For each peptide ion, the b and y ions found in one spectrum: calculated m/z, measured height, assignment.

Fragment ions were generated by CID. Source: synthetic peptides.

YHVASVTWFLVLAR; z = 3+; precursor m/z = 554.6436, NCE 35
peak 175.119 I=10 <y1>, peak 180.124 I=3 <y3(2+)>, peak 236.121 I=1 <b4(2+)>,
peak 246.156 I=41 <y2>, peak 286.200 I=11 <y5(2+)>, peak 301.130 I=1 <b2>,
peak 329.171 I=3 <b6(2+)>, peak 359.240 I=62 <y3>, peak 379.695 I=9 <b7(2+)>,
peak 400.198 I=7 <b3>, peak 452.774 I=28 <y7(2+)>, peak 458.309 I=83 <y4>,
peak 471.235 I=8 <b4>, peak 472.735 I=27 <b8(2+)>, peak 503.298 I=21 <y8(2+)>,
peak 546.269 I=100 <b9(2+)>, peak 558.267 I=1 <b5>, peak 571.393 I=57 <y5>,
peak 596.348 I=4 <y10(2+)>, peak 602.811 I=61 <b10(2+)>, peak 631.866 I=4 <y11(2+)>,
peak 652.345 I=47 <b11(2+)>, peak 657.336 I=9 <b6>, peak 718.461 I=58 <y6>,
peak 744.406 I=36 <b13(2+)>, peak 758.383 I=14 <b7>, peak 904.540 I=7 <y7>,
peak 944.462 I=15 <b8>, peak 1005.588 I=1 <y8>, peak 1091.531 I=4 <b9>,
peak 1303.683 I=1 <b11>

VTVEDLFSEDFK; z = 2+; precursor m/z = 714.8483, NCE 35
peak 201.123 I=1 <b2>, peak 294.181 I=18 <y2>, peak 300.192 I=1 <b3>,
peak 409.208 I=20 <y3>, peak 429.234 I=16 <b4>, peak 443.221 I=1 <y7(2+)>,
peak 538.251 I=28 <y4>, peak 544.261 I=17 <b5>, peak 614.790 I=64 <y10(2+)>,
peak 625.283 I=100 <y5>, peak 657.345 I=27 <b6>, peak 665.314 I=20 <y11(2+)>,
peak 772.351 I=98 <y6>, peak 804.414 I=29 <b7>, peak 885.435 I=33 <y7>,
peak 891.446 I=7 <b8>, peak 1000.462 I=70 <y8>, peak 1020.488 I=11 <b9>,
peak 1129.505 I=80 <y9>, peak 1135.515 I=22 <b10>, peak 1228.573 I=73 <y10>,
peak 1282.584 I=7 <b11>, peak 1329.621 I=6 <y11>

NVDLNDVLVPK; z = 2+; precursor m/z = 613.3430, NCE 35
peak 214.119 I=18 <b2>, peak 244.166 I=69 <y2>, peak 278.197 I=1 <y5(2+)>,
peak 329.146 I=10 <b3>, peak 343.234 I=25 <y3>, peak 442.230 I=8 <b4>,
peak 449.274 I=1 <y8(2+)>, peak 456.318 I=7 <y4>, peak 506.787 I=1 <y9(2+)>,
peak 555.386 I=3 <y5>, peak 556.273 I=9 <b5>, peak 556.322 I=9 <y10(2+)>,
peak 670.413 I=7 <y6>, peak 671.299 I=4 <b6>, peak 770.368 I=5 <b7>,
peak 784.456 I=24 <y7>, peak 883.452 I=20 <b8>, peak 897.540 I=13 <y8>,
peak 982.520 I=94 <b9>, peak 1012.567 I=100 <y9>, peak 1079.573 I=1 <b10>,
peak 1111.636 I=1 <y10>

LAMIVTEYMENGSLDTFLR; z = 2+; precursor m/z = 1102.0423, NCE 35
peak 316.169 I=1 <b3>, peak 429.253 I=7 <b4>, peak 435.271 I=28 <y3>,
peak 528.321 I=22 <b5>, peak 536.319 I=42 <y4>, peak 576.288 I=2 <y10(2+)>,
peak 629.369 I=12 <b6>, peak 651.346 I=100 <y5>, peak 723.340 I=3 <y12(2+)>,
peak 758.412 I=25 <b7>, peak 764.430 I=52 <y6>, peak 787.861 I=7 <y13(2+)>,
peak 838.385 I=4 <y14(2+)>, peak 851.462 I=54 <y7>, peak 887.919 I=3 <y15(2+)>,
peak 908.484 I=94 <y8>, peak 921.475 I=43 <b8>, peak 1009.982 I=5 <y17(2+)>,
peak 1022.527 I=73 <y9>, peak 1045.500 I=7 <y18(2+)>, peak 1052.516 I=42 <b9>,
peak 1151.569 I=71 <y10>, peak 1181.558 I=37 <b10>, peak 1282.610 I=72 <y11>,
peak 1295.601 I=22 <b11>, peak 1352.622 I=26 <b12>, peak 1439.655 I=17 <b13>,
peak 1445.673 I=66 <y12>, peak 1552.739 I=9 <b14>, peak 1574.716 I=18 <y13>,
peak 1667.766 I=14 <b15>, peak 1675.763 I=32 <y14>, peak 1768.813 I=12 <b16>,
peak 1774.832 I=12 <y15>, peak 1887.916 I=1 <y16>, peak 1915.882 I=4 <b17>

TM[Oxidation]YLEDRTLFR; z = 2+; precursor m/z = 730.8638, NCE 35
peak 249.090 I=6 <b2>, peak 322.187 I=6 <y2>, peak 346.714 I=32 <y5(2+)>,
peak 404.227 I=20 <y6(2+)>, peak 412.154 I=11 <b3>, peak 435.271 I=6 <y3>,
peak 463.208 I=1 <b7(2+)>, peak 468.749 I=5 <y7(2+)>, peak 525.238 I=13 <b4>,
peak 525.291 I=13 <y8(2+)>, peak 536.319 I=15 <y4>, peak 570.274 I=2 <b9(2+)>,
peak 606.822 I=29 <y9(2+)>, peak 654.280 I=12 <b5>, peak 680.340 I=13 <y10(2+)>,
peak 692.420 I=100 <y5>, peak 769.307 I=22 <b6>, peak 807.447 I=16 <y6>,
peak 925.408 I=5 <b7>, peak 936.490 I=2 <y7>, peak 1026.456 I=3 <b8>,
peak 1139.540 I=9 <b9>, peak 1212.637 I=1 <y9>, peak 1286.609 I=19 <b10>

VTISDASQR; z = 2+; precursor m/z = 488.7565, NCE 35
peak 175.119 I=4 <y1>, peak 201.123 I=33 <b2>, peak 231.127 I=1 <y4(2+)>,
peak 303.178 I=5 <y2>, peak 314.207 I=2 <b3>, peak 332.156 I=1 <y6(2+)>,
peak 388.698 I=49 <y7(2+)>, peak 390.210 I=18 <y3>, peak 401.239 I=13 <b4>,
peak 439.222 I=12 <y8(2+)>, peak 461.247 I=21 <y4>, peak 516.266 I=9 <b5>,
peak 576.274 I=32 <y5>, peak 587.304 I=5 <b6>, peak 663.306 I=88 <y6>,
peak 674.336 I=2 <b7>, peak 776.390 I=100 <y7>, peak 802.394 I=3 <b8>,
peak 877.437 I=8 <y8>

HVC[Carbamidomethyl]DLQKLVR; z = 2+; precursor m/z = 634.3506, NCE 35
peak 237.135 I=25 <b2>, peak 274.187 I=2 <y2>, peak 313.142 I=1 <b5(2+)>,
peak 322.216 I=1 <y5(2+)>, peak 377.171 I=1 <b6(2+)>, peak 378.758 I=1 <y6(2+)>,
peak 387.271 I=5 <y3>, peak 397.165 I=1 <b3>, peak 497.761 I=1 <b8(2+)>,
peak 512.192 I=11 <b4>, peak 515.366 I=6 <y4>, peak 516.287 I=9 <y8(2+)>,
peak 547.295 I=1 <b9(2+)>, peak 565.821 I=40 <y9(2+)>, peak 625.276 I=33 <b5>,
peak 643.425 I=6 <y5>, peak 753.335 I=5 <b6>, peak 756.509 I=21 <y6>,
peak 871.536 I=15 <y7>, peak 881.430 I=6 <b7>, peak 994.514 I=2 <b8>,
peak 1031.567 I=100 <y8>, peak 1093.582 I=7 <b9>, peak 1130.635 I=13 <y9>

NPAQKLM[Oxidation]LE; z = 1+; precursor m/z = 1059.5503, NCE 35
peak 408.180 I=2 <y3>, peak 411.199 I=7 <b4>, peak 521.264 I=5 <y4>,
peak 539.294 I=18 <b5>, peak 649.359 I=19 <y5>, peak 652.378 I=48 <b6>,
peak 777.417 I=22 <y6>, peak 799.413 I=39 <b7>, peak 848.455 I=58 <y7>,
peak 912.497 I=100 <b8>, peak 945.507 I=24 <y8>

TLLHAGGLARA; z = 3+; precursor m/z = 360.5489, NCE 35
peak 159.100 I=1 <y3(2+)>, peak 215.139 I=12 <b2>, peak 233.145 I=1 <b4(2+)>,
peak 244.153 I=1 <y5(2+)>, peak 246.156 I=1 <y2>, peak 268.663 I=1 <b5(2+)>,
peak 272.664 I=1 <y6(2+)>, peak 297.174 I=1 <b6(2+)>, peak 308.182 I=1 <y7(2+)>,
peak 317.193 I=3 <y3>, peak 325.685 I=1 <b7(2+)>, peak 328.223 I=1 <b3>,
peak 376.712 I=3 <y8(2+)>, peak 382.227 I=1 <b8(2+)>, peak 430.277 I=1 <y4>,
peak 433.254 I=100 <y9(2+)>, peak 465.282 I=1 <b4>, peak 487.299 I=1 <y5>,
peak 489.796 I=10 <y10(2+)>, peak 495.796 I=1 <b10(2+)>, peak 536.319 I=1 <b5>,
peak 544.320 I=2 <y6>, peak 593.341 I=1 <b6>, peak 615.357 I=3 <y7>,
peak 650.362 I=1 <b7>, peak 752.416 I=1 <y8>, peak 763.446 I=1 <b8>

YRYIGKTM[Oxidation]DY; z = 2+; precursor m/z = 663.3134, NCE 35
peak 297.108 I=4 <y2>, peak 320.172 I=7 <b2>, peak 337.147 I=1 <y5(2+)>,
peak 365.657 I=1 <y6(2+)>, peak 391.221 I=1 <b6(2+)>, peak 422.199 I=1 <y7(2+)>,
peak 441.745 I=4 <b7(2+)>, peak 444.144 I=7 <y3>, peak 483.235 I=39 <b3>,
peak 515.263 I=13 <b8(2+)>, peak 545.191 I=14 <y4>, peak 572.776 I=100 <b9(2+)>,
peak 581.782 I=41 <y9(2+)>, peak 596.319 I=36 <b4>, peak 653.341 I=9 <b5>,
peak 673.286 I=2 <y5>, peak 730.308 I=17 <y6>, peak 781.436 I=60 <b6>,
peak 843.392 I=5 <y7>, peak 882.483 I=8 <b7>, peak 1006.455 I=9 <y8>,
peak 1029.519 I=2 <b8>, peak 1144.546 I=1 <b9>, peak 1162.556 I=1 <y9>